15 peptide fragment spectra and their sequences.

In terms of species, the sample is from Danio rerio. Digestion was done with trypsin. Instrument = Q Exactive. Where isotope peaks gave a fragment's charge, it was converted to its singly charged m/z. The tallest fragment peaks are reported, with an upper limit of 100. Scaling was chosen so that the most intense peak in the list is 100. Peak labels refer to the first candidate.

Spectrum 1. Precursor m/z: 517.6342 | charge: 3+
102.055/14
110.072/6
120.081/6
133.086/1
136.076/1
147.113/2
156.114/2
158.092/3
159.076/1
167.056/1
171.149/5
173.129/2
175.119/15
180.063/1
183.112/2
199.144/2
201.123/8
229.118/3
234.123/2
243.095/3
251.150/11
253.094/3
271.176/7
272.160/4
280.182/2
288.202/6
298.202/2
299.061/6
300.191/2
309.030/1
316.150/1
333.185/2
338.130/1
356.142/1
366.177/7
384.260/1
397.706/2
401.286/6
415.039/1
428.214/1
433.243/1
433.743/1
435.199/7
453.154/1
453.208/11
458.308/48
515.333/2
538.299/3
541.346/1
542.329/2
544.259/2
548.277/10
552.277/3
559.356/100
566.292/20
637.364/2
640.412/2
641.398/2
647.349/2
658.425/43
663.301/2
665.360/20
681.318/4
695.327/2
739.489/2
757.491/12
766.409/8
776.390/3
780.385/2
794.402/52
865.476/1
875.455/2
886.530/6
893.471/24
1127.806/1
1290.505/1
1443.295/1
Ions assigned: 102.055 imm E | 110.072 imm H | 158.092 y1-NH3 | 159.076 int. TG | 171.149 int. VV-CO | 173.129 int. SI-CO | 175.119 y1 | 183.112 int. SI-H2O | 199.144 int. VV | 201.123 int. SI | 229.118 int. VE | 251.150 b2 | 253.094 int. HD | 271.176 y2-NH3 | 272.160 int. TGL | 280.182 y5^2 | 288.202 y2 | 300.191 int. SIV | 316.150 int. DSI | 333.185 b6^2 | 366.177 b3 | 384.260 y3-NH3 | 397.706 b7^2 | 401.286 y3 | 435.199 b4-H2O | 453.208 b4 | 458.308 y4 | 538.299 a5 | 541.346 y5-H2O | 542.329 y5-NH3 | 548.277 b5-H2O | 559.356 y5 | 566.292 b5 | 637.364 a6 | 640.412 y6-H2O | 641.398 y6-NH3 | 647.349 b6-H2O | 658.425 y6 | 665.360 b6 | 757.491 y7 | 766.409 a7 | 776.390 b7-H2O | 794.402 b7 | 865.476 a8 | 875.455 b8-H2O | 886.530 y8 | 893.471 b8
Proposed peptides:
* LHDSIVEVVTGLLR: 99%
Bond coverage: 12 of 13

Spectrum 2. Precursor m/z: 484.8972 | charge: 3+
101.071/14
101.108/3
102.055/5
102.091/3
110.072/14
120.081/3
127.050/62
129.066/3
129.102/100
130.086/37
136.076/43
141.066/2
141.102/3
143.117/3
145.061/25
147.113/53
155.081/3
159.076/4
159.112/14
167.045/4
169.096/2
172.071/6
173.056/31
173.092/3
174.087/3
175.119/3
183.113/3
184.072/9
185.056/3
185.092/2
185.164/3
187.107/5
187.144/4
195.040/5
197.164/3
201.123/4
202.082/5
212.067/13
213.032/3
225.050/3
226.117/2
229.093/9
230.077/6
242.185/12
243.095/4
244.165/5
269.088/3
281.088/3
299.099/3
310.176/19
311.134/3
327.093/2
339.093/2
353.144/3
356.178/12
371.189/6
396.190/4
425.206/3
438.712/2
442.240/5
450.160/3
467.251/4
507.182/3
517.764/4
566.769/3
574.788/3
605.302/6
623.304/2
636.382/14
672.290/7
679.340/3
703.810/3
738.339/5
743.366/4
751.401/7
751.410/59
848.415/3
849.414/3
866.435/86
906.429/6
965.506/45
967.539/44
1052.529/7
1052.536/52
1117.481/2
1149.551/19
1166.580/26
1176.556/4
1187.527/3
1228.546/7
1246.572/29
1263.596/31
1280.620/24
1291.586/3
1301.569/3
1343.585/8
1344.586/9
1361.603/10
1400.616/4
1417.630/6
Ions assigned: 101.108 imm K | 129.102 y1-H2O | 130.086 y1-NH3 | 136.076 imm Y | 145.061 a2 | 147.113 y1 | 159.112 int. SV-CO | 169.096 int. SV-H2O | 173.056 b2 | 174.087 int. NS-CO | 184.072 int. NS-H2O | 187.107 int. SV | 202.082 int. NS | 229.093 int. NN | 230.077 int. DN | 269.088 b3-H2O | 310.176 y2 | 425.206 y7-NH3^2 | 442.240 int. DRGL | 517.764 y9-H2O^2 | 574.788 y10-H2O^2 | 636.382 y5 | 751.410 y6 | 849.414 y7-NH3 | 866.435 y7 | 965.506 y8 | 1052.536 y9 | 1149.551 y10-NH3 | 1166.580 y10 | 1263.596 y11-NH3 | 1280.620 y11
Proposed peptides:
* GDNNSVDDRGLYK: 99%
Bond coverage: 9 of 12

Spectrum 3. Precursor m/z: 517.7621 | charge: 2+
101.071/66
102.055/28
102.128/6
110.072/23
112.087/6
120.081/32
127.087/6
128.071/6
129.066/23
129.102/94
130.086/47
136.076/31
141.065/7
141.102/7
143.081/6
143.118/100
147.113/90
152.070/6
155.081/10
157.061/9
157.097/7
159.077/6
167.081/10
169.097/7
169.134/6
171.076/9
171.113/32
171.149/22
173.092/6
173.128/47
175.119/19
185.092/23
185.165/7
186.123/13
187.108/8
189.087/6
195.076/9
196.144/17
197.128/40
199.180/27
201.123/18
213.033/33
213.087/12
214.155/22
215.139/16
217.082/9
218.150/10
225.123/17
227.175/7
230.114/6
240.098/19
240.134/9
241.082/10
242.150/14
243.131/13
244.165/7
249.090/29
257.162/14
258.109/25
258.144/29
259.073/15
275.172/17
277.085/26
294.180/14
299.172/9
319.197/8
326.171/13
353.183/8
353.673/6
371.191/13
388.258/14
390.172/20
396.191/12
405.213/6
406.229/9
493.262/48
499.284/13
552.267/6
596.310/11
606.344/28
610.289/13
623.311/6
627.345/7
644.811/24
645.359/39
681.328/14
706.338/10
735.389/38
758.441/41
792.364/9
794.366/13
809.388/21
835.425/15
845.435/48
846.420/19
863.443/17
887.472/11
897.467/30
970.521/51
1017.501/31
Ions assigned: 101.071 imm Q | 102.055 imm E | 129.102 y1-H2O | 130.086 y1-NH3 | 147.113 y1 | 213.087 b2-CH4SO | 249.090 a2 | 257.162 y2-H2O | 258.144 y2-NH3 | 259.073 b2-H2O | 275.172 y2 | 277.085 b2 | 326.171 b3-CH4SO | 388.258 y3 | 390.172 b3 | 499.284 y4-NH3 | 627.345 y5-H2O | 645.359 y5 | 758.441 y6 | 887.472 y7
Proposed peptides:
* M[Oxidation]ELEQLQK: 99%
Bond coverage: 6 of 7

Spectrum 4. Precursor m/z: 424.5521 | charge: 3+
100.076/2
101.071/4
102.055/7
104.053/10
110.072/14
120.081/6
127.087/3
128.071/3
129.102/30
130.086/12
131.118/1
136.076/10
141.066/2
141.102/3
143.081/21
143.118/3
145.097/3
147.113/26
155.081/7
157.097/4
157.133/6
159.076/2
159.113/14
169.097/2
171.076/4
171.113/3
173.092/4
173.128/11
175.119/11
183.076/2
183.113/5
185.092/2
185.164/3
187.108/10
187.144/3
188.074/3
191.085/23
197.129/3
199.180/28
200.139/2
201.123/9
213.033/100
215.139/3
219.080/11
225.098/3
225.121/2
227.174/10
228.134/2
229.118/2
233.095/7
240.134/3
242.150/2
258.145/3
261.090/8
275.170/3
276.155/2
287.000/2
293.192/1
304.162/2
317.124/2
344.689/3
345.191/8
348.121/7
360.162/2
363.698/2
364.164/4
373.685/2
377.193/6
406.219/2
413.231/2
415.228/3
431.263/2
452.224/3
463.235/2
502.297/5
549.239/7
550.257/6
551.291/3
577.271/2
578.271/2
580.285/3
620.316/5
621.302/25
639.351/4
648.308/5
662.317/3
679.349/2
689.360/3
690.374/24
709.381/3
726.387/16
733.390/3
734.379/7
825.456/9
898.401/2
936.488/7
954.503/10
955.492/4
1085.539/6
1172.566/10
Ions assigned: 101.071 imm Q | 102.055 imm E | 104.053 imm M | 110.072 imm H | 129.102 y1-H2O | 130.086 y1-NH3 | 147.113 y1 | 159.113 a2 | 169.097 b2-H2O | 187.108 b2 | 258.145 y2-NH3 | 275.170 y2 | 348.121 int. SME | 363.698 y6^2 | 413.231 y7^2 | 452.224 int. SHNL | 502.297 y4 | 578.271 y10-NH3^2 | 639.351 y5 | 726.387 y6 | 825.456 y7 | 936.488 y8-H2O | 954.503 y8 | 1085.539 y9 | 1172.566 y10
Proposed peptides:
* VSMEVSHNLQK: 99%
Bond coverage: 9 of 10

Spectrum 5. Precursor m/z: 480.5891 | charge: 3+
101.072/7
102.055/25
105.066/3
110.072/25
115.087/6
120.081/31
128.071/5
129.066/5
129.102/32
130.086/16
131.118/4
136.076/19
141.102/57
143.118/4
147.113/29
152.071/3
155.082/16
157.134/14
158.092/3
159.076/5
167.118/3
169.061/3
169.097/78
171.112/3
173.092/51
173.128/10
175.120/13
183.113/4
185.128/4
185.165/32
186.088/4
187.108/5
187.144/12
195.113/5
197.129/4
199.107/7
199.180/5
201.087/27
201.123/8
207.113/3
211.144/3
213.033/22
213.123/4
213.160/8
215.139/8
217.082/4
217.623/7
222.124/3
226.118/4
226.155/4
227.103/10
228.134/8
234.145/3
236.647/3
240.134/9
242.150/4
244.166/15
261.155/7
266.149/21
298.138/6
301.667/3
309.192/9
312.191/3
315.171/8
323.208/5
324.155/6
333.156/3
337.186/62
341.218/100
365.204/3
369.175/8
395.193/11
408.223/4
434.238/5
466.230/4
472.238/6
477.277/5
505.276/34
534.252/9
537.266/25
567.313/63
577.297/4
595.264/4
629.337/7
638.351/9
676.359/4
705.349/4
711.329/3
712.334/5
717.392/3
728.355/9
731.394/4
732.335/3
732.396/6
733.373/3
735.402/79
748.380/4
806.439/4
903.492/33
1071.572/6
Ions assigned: 102.055 imm E | 129.102 y1-H2O | 130.086 y1-NH3 | 147.113 y1 | 171.112 y3^2 | 173.092 a2 | 201.087 b2 | 226.155 y2-H2O | 240.134 int. APA | 244.166 y2 | 266.149 int. PAP | 298.138 b3 | 323.208 y3-H2O | 324.155 int. PEP | 337.186 int. PAPA | 341.218 y3 | 369.175 b4 | 395.193 int. EPAP | 434.238 int. PAPAP | 466.230 b5 | 505.276 int. PAPAPA | 537.266 b6 | 567.313 y5 | 638.351 y6 | 705.349 b8 | 717.392 y7-H2O | 735.402 y7 | 806.439 y8 | 903.492 y9 | 1071.572 y11
Proposed peptides:
* AEPAPAPAPAPEPPK: 99%
Bond coverage: 12 of 14

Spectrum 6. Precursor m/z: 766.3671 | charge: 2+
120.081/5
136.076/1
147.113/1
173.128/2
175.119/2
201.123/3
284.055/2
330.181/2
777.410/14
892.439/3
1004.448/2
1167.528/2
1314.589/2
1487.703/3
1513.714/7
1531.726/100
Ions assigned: 120.081 imm F | 136.076 imm Y | 173.128 a2 | 175.119 y1 | 201.123 b2 | 330.181 b3-H2O | 777.410 y6 | 892.439 y7 | 1004.448 y8-NH3 | 1167.528 y9-NH3 | 1314.589 y10-NH3 | 1531.726 prec
Proposed peptides:
* VTFYEDRNFQGR: 90%
Bond coverage: 4 of 11

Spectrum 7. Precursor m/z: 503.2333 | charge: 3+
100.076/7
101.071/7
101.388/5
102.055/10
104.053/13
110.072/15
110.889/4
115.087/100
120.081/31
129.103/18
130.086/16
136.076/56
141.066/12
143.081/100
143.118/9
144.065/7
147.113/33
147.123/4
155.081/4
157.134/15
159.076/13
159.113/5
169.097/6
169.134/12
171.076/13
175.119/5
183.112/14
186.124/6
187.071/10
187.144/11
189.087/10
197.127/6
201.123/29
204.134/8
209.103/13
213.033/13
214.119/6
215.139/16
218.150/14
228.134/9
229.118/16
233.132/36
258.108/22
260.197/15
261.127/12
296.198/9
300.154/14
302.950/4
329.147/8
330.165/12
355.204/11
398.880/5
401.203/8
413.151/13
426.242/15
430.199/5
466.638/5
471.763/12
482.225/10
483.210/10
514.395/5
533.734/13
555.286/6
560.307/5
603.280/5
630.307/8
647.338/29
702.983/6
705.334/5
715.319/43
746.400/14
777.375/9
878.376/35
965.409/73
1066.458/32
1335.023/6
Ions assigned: 102.055 imm E | 110.072 imm H | 115.087 a2 | 129.103 y1-H2O | 130.086 y1-NH3 | 136.076 imm Y | 143.081 b2 | 147.113 y1 | 159.076 int. AD-CO | 171.076 int. TS-H2O | 186.124 a3 | 187.071 int. AD | 187.144 int. LT-CO | 189.087 int. TS | 197.127 int. LT-H2O | 201.123 y2-NH3 | 209.103 int. AH | 214.119 b3 | 215.139 int. LT | 218.150 y2 | 229.118 int. DL | 258.108 int. AAD | 300.154 int. ADL | 329.147 b4 | 330.165 int. DLT | 355.204 y3 | 401.203 int. ADLT | 426.242 y4 | 483.210 y8^2 | 533.734 y9^2 | 555.286 y5 | 630.307 b7 | 715.319 y6 | 878.376 y7 | 965.409 y8 | 1066.458 y9
Proposed peptides:
* AAADLTSYC[Carbamidomethyl]EAHAK: 99%
Bond coverage: 12 of 13

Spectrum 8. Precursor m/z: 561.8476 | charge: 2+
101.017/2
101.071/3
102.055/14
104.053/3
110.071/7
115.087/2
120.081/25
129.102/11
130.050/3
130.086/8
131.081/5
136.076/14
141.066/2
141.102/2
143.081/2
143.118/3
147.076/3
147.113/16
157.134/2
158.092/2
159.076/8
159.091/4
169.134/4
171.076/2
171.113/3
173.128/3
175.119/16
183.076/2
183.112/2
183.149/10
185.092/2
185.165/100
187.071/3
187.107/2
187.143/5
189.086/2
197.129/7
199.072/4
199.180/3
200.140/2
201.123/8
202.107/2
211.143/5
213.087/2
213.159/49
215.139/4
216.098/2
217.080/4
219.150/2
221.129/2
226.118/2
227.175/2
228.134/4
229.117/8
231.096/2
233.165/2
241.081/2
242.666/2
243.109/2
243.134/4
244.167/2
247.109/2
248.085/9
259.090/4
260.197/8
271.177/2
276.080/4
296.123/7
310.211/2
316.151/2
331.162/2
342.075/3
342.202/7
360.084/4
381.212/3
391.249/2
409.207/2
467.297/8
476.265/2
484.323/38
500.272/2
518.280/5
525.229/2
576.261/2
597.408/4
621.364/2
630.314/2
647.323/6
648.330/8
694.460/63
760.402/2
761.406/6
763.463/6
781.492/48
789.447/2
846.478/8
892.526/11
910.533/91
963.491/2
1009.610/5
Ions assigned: 102.055 imm E | 158.092 y1-NH3 | 169.134 int. PV-CO | 175.119 y1 | 183.149 int. PI-CO | 185.092 int. SP | 185.165 a2 | 189.086 int. ES-CO | 197.129 int. PV | 199.072 int. ES-H2O | 201.123 int. VE-CO | 211.143 int. PI | 213.159 b2 | 217.080 int. ES | 229.117 int. VE | 271.177 y2-NH3 | 310.211 int. IPV | 316.151 int. VES | 342.202 b3 | 391.249 y7^2 | 467.297 y4-NH3 | 484.323 y4 | 597.408 y5 | 621.364 b6-H2O | 694.460 y6 | 781.492 y7 | 892.526 y8-H2O | 910.533 y8 | 1009.610 y9
Proposed peptides:
* LVESPIPVLR: 99%
Bond coverage: 7 of 9

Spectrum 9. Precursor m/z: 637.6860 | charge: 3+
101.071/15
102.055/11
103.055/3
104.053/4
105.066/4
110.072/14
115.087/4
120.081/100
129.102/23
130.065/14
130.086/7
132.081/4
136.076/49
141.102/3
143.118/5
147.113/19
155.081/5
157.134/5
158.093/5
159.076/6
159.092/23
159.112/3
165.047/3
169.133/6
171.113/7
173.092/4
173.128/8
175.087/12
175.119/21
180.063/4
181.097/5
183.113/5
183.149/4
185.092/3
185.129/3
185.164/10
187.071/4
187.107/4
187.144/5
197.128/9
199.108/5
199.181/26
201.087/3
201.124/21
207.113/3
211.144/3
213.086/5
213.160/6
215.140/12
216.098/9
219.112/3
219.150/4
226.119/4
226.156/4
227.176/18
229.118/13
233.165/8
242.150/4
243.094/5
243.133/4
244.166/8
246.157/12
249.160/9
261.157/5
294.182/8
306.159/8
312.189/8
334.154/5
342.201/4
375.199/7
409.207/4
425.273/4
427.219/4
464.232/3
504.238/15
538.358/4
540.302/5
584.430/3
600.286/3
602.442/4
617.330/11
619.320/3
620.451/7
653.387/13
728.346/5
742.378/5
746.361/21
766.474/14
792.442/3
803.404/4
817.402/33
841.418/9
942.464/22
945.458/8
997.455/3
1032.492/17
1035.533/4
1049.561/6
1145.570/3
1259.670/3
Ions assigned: 101.071 imm Q | 102.055 imm E | 158.093 y1-NH3 | 175.119 y1 | 199.181 a2 | 227.176 b2 | 246.157 y2 | 294.182 int. PTL-H2O | 312.189 int. PTL | 342.201 b3 | 375.199 y3 | 409.207 y7^2 | 425.273 int. PTLL | 427.219 int. LDPT | 464.232 y8-H2O^2 | 504.238 y4 | 538.358 int. PTLLL | 540.302 b5 | 617.330 y5 | 653.387 b6 | 728.346 y6-H2O | 746.361 y6 | 766.474 b7 | 817.402 y7 | 945.458 y8 | 1032.492 y9 | 1145.570 y10
Proposed peptides:
* ILDPTLLLSQAEIEEAR: 99%
Bond coverage: 14 of 16

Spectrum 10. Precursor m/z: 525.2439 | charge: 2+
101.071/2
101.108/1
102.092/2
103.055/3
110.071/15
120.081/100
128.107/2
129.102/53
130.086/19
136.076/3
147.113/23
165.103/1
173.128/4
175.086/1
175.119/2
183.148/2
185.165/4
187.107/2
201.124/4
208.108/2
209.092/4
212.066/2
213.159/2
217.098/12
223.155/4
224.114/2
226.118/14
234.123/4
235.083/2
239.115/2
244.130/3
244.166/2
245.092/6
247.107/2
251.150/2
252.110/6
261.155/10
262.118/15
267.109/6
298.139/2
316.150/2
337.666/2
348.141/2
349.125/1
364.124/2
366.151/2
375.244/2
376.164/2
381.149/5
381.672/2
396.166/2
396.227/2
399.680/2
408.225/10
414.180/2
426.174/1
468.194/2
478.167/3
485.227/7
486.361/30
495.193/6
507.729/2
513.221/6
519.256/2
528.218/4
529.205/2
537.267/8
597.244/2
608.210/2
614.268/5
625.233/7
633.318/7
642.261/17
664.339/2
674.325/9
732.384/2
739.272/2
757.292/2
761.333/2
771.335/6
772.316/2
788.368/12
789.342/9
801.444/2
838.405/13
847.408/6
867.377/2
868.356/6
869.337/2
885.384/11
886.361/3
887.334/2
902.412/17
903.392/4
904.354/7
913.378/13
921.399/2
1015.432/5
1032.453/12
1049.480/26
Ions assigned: 101.108 imm K | 110.071 imm H | 120.081 imm F | 129.102 y1-H2O | 130.086 y1-NH3 | 147.113 y1 | 224.114 int. NH-CO | 234.123 a2 | 239.115 int. HE-CO | 244.130 y2-NH3 | 245.092 b2-NH3 | 252.110 int. NH | 261.155 y2 | 262.118 b2 | 267.109 int. HE | 337.666 y5^2 | 366.151 int. NNH | 376.164 b3 | 381.149 int. NHE | 396.166 int. HEF-H2O | 408.225 y3 | 414.180 int. HEF | 485.227 a4 | 495.193 int. NNHE | 513.221 b4 | 519.256 y4-H2O | 528.218 int. NHEF | 537.267 y4 | 614.268 a5 | 625.233 b5-NH3 | 642.261 b5 | 674.325 y5 | 788.368 y6 | 885.384 y7-NH3 | 902.412 y7 | 1049.480 prec
Proposed peptides:
* FNNHEFNK: 99%
Bond coverage: 7 of 7

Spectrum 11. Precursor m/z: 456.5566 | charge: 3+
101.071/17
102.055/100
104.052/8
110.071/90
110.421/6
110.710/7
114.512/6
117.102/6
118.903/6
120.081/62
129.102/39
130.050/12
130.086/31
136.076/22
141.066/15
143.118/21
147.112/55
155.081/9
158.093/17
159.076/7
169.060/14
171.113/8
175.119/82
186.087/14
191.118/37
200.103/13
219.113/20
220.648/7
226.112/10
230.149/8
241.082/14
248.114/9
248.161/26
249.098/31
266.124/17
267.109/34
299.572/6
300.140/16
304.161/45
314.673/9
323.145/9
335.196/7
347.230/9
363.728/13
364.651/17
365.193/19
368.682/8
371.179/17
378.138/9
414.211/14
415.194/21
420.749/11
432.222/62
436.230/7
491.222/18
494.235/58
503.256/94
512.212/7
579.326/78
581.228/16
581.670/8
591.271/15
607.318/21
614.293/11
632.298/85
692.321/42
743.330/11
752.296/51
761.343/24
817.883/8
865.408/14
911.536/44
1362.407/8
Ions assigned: 101.071 imm Q | 102.055 imm E | 110.071 imm H | 158.093 y1-NH3 | 175.119 y1 | 304.161 y2 | 365.193 b3 | 368.682 b6^2 | 414.211 y3-H2O | 415.194 y3-NH3 | 432.222 y3 | 494.235 b4 | 503.256 y4 | 579.326 a5 | 607.318 b5 | 614.293 y5-H2O | 632.298 y5 | 743.330 y6-H2O | 761.343 y6 | 865.408 b7
Proposed peptides:
* VQHELEEAQER: 99%
Bond coverage: 8 of 10

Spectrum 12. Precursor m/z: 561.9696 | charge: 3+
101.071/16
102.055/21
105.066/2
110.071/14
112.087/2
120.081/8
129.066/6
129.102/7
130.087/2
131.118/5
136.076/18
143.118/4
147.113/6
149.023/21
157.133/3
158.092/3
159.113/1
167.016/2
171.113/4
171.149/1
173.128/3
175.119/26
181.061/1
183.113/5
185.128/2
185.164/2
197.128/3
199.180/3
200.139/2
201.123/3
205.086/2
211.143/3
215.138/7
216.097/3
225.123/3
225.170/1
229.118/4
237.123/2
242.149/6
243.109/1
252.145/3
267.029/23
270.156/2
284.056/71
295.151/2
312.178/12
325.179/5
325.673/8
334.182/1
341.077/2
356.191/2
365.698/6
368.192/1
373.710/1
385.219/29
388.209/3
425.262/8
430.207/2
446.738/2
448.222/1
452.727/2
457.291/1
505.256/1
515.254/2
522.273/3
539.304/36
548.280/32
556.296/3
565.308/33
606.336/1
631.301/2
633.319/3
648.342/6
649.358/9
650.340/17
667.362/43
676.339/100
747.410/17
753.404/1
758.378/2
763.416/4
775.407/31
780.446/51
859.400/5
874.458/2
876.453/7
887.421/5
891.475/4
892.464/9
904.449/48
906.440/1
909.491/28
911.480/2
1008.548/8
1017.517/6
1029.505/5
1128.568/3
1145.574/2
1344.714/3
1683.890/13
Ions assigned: 101.071 imm Q | 102.055 imm E | 110.071 imm H | 112.087 imm R-NH3 | 136.076 imm Y | 158.092 y1-NH3 | 175.119 y1 | 201.123 int. LD-CO | 229.118 int. LD | 242.149 int. LQ | 243.109 int. QN | 270.156 y4^2 | 295.151 y2-NH3 | 312.178 y2 | 325.673 y5-NH3^2 | 334.182 y5^2 | 356.191 int. LQN | 368.192 b3-NH3 | 385.219 b3 | 388.209 b6^2 | 425.262 y3 | 446.738 y7-NH3^2 | 452.727 b7^2 | 522.273 y4-NH3 | 539.304 y4 | 548.280 b4 | 556.296 prec-NH3^3 | 648.342 a5 | 650.340 y10^2 | 667.362 y5 | 676.339 b5 | 747.410 a6 | 758.378 b6-NH3 | 763.416 y6-NH3 | 775.407 b6 | 780.446 y6 | 876.453 a7 | 887.421 b7-NH3 | 891.475 y7-H2O | 892.464 y7-NH3 | 904.449 b7 | 909.491 y7 | 1008.548 y8 | 1128.568 b9-NH3 | 1683.890 prec
Proposed peptides:
* RLDYQVELQNLHR: 99%
Bond coverage: 10 of 12

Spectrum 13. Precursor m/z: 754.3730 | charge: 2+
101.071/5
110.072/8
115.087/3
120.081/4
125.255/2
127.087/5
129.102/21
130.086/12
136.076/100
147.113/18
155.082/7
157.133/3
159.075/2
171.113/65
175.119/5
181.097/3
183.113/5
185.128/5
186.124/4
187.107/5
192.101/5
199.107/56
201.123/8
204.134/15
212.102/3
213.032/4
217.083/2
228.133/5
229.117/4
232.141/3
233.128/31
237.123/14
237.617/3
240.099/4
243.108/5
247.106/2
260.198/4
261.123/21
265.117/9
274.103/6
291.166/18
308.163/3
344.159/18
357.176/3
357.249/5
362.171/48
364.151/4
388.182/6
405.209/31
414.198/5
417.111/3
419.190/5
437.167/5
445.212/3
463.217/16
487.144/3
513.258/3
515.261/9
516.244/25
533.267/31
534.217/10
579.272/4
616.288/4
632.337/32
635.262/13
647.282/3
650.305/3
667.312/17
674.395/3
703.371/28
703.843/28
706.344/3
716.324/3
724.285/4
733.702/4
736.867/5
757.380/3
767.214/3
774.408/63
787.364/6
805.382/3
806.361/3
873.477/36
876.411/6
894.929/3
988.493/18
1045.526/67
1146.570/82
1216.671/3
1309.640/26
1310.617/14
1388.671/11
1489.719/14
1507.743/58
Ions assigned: 101.071 imm Q | 129.102 y1-H2O | 130.086 y1-NH3 | 136.076 imm Y | 147.113 y1 | 159.075 int. TG | 171.113 a2 | 181.097 b2-H2O | 186.124 y2-H2O | 187.107 y2-NH3 | 199.107 b2 | 204.134 y2 | 228.133 int. VQ | 233.128 int. PY-CO | 237.123 int. YT-CO | 243.108 int. QN | 247.106 int. YT-H2O | 261.123 int. PY | 265.117 int. YT | 274.103 int. TGD | 291.166 y3 | 344.159 b3-H2O | 357.176 int. DVAA | 362.171 b3 | 388.182 y4-NH3 | 405.209 y4 | 419.190 int. PYTG | 437.167 int. YTGD | 445.212 b4-H2O | 463.217 b4 | 515.261 y5-H2O | 516.244 y5-NH3 | 533.267 y5 | 534.217 int. PYTGD | 632.337 y6 | 635.262 b6 | 703.371 y7 | 703.843 y14^2 | 716.324 b7-H2O | 757.380 y8-NH3 | 774.408 y8 | 787.364 b8-H2O | 805.382 b8 | 873.477 y9 | 876.411 b9 | 988.493 y10 | 1045.526 y11 | 1146.570 y12 | 1309.640 y13 | 1388.671 y14-H2O | 1507.743 prec
Proposed peptides:
* TPYTGDVAAVQNSGK: 99%
Bond coverage: 14 of 14

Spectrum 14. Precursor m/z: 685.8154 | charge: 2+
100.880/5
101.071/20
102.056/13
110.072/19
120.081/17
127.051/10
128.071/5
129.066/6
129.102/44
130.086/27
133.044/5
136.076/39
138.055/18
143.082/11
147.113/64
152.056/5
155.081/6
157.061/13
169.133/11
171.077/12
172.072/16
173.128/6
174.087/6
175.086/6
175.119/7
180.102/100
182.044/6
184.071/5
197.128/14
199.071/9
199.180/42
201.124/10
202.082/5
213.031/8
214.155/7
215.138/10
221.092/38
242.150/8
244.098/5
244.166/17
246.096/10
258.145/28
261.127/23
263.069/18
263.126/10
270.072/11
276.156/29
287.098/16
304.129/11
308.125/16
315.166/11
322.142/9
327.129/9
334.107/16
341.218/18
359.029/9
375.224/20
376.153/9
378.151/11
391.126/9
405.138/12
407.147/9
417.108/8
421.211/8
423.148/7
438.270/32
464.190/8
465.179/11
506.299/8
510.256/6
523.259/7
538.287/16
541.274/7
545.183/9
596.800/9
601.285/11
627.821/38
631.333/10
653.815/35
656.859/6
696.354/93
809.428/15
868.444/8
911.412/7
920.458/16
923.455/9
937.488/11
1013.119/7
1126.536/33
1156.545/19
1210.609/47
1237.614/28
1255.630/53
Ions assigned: 101.071 imm Q | 102.056 imm E | 129.102 y1-H2O | 130.086 y1-NH3 | 136.076 imm Y | 147.113 y1 | 172.072 b2 | 258.145 y2-H2O | 270.072 b3-NH3 | 276.156 y2 | 287.098 b3 | 304.129 int. GTY-H2O | 322.142 int. GTY | 375.224 y3 | 391.126 int. DM[Oxidation]Q | 417.108 b4-NH3 | 421.211 int. GTYV | 538.287 y4 | 653.815 prec-CH4SO^2 | 696.354 y6 | 809.428 y7 | 920.458 y8-NH3 | 937.488 y8
Proposed peptides:
* GNDM[Oxidation]QIGTYVEK: 99%
Bond coverage: 9 of 11

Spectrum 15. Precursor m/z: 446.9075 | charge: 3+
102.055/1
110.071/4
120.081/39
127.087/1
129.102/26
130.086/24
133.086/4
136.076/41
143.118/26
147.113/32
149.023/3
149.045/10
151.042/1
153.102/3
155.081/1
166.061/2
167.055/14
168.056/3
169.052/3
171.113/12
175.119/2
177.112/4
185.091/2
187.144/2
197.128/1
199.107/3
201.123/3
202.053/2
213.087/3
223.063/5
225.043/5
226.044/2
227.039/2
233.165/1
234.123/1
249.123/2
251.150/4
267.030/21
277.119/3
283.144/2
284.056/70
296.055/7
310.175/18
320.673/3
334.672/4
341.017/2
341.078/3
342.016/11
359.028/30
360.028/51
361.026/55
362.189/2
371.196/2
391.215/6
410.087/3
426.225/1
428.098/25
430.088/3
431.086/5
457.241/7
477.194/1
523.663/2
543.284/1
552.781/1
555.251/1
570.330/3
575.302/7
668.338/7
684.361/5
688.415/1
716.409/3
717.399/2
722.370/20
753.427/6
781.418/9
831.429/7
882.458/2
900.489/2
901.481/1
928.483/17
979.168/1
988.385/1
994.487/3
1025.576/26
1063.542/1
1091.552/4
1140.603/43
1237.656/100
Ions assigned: 102.055 imm E | 120.081 imm F | 129.102 y1-H2O | 130.086 y1-NH3 | 136.076 imm Y | 147.113 y1 | 171.113 a2 | 199.107 b2 | 310.175 y2 | 457.241 y3 | 555.251 int. PDGRE | 570.330 y4 | 668.338 int. PDGREI | 1025.576 y8 | 1140.603 y9 | 1237.656 y10
Proposed peptides:
* TPDGREIIFYK: 99%
Bond coverage: 7 of 10